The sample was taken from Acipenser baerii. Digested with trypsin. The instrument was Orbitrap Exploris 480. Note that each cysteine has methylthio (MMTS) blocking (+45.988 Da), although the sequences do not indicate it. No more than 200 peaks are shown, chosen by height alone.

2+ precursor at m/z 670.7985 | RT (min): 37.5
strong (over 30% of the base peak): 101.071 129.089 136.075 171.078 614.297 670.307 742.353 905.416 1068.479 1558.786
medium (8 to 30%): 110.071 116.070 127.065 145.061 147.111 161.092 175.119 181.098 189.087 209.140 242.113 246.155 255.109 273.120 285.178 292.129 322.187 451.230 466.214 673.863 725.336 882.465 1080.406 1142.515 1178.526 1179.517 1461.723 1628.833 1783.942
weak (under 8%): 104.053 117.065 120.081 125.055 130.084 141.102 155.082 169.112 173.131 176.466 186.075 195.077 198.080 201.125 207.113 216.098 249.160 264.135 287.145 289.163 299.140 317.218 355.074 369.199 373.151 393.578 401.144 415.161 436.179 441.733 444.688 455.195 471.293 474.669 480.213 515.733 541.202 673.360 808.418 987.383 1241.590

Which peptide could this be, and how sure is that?
GSQYYQYEFR
Confidence in the match: 0.99

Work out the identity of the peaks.
905.42 is y6 | 101.07 is immonium Q | 1068.48 is y7 | 136.08 is immonium Y | 742.35 is y5 | 614.30 is y4 | 322.19 is y2 | 175.12 is y1 | 255.11 is b3-H2O | 1178.53 is y8-H2O | 451.23 is y3 | 292.13 is int(QY) | 273.12 is b3 | 145.06 is b2 | 120.08 is immonium F | 264.14 is int(QY-CO) | 216.10 is int(SQ) | 117.07 is a2 | 436.18 is b4 | 455.20 is int(QYY)